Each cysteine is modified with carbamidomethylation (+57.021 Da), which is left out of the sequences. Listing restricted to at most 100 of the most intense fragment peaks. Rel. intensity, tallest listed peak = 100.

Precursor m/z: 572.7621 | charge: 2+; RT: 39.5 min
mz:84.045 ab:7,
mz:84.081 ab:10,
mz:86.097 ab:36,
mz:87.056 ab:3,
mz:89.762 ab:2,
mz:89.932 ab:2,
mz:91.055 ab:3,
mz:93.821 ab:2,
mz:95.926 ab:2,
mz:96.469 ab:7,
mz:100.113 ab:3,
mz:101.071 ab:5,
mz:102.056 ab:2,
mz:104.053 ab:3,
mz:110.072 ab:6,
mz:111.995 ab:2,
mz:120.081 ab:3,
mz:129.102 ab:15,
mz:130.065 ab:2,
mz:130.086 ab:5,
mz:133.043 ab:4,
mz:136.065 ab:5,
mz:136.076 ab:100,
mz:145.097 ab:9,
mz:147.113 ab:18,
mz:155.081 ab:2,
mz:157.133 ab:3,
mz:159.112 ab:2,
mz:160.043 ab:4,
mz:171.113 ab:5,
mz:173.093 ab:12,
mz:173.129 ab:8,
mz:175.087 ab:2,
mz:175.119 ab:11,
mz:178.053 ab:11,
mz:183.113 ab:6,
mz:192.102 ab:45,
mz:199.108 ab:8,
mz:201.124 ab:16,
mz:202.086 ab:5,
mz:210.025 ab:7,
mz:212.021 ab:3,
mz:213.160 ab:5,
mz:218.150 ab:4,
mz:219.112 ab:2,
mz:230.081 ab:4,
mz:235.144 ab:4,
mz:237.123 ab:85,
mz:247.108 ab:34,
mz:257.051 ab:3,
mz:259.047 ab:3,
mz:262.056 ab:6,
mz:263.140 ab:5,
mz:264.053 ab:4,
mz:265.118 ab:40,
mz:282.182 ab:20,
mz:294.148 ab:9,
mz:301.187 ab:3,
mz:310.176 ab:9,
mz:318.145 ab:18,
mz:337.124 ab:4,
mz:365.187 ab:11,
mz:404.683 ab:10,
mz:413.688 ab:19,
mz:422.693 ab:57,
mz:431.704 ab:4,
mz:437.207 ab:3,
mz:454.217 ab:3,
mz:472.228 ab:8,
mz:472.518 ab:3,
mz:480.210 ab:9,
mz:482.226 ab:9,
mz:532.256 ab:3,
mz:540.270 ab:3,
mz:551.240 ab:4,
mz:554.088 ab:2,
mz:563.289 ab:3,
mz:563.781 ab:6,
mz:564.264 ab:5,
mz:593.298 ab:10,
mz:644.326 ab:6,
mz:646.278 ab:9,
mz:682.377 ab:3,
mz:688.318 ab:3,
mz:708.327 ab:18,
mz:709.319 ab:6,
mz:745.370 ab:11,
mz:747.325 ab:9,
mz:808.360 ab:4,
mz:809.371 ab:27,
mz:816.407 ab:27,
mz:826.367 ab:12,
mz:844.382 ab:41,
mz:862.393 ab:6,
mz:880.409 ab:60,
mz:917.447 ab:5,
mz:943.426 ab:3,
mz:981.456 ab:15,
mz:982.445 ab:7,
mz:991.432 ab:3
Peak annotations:
Imm-Y 136.076
a2 237.123
y8 880.409
b2 265.118
Imm-L/I 86.097
b2-H2O 247.108
y8-CH4SO 816.407
y7 809.371
b3-H2O 318.145
y1 147.113
y6 708.327
y9 981.456
y1-H2O 129.102
int TA 173.093
y7-CH4SO 745.370
y3 365.187
Imm-K-NH3 84.081
y5 593.298
y2 294.148
y4 480.210
y9-H2O++ 482.226
int TA-CO 145.097
y8-H2O 862.393
y6-CH4SO 644.326
y1-NH3 130.086
y8-H2O++ 431.704
y3-CH4SO 301.187
b4 437.207
Imm-M 104.053
int TA-H2O 155.081
Putative peptide: YTATDLDAM[Oxidation]K (secure, 99%)
Molecular formula: C48H77N11O19S; Matched intensity: 55%; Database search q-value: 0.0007; Protein's organism: Pristionchus pacificus; Neutral mass: 1143.510 Da

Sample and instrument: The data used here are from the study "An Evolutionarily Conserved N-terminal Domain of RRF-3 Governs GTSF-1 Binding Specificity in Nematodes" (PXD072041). Organisms in this study: Caenorhabditis briggsae and Pristionchus pacificus. Gravid adult lysate immunoprecipitation; short SDS-PAGE run, in-gel trypsin digestion, StageTip desalting; nano-LC C18 94 min gradient on Q Exactive Plus, top 10 data-dependent acquisition, label-free quantification with MaxQuant. Experimental condition: material: whole animals (gravid adults); genotype: wild type; treatment: IgG control (rabbit IgG); time: adult; extract: immunoprecipitation. Protein cleavage by trypsin. Which instrument and fragmentation? Q Exactive Plus and HCD.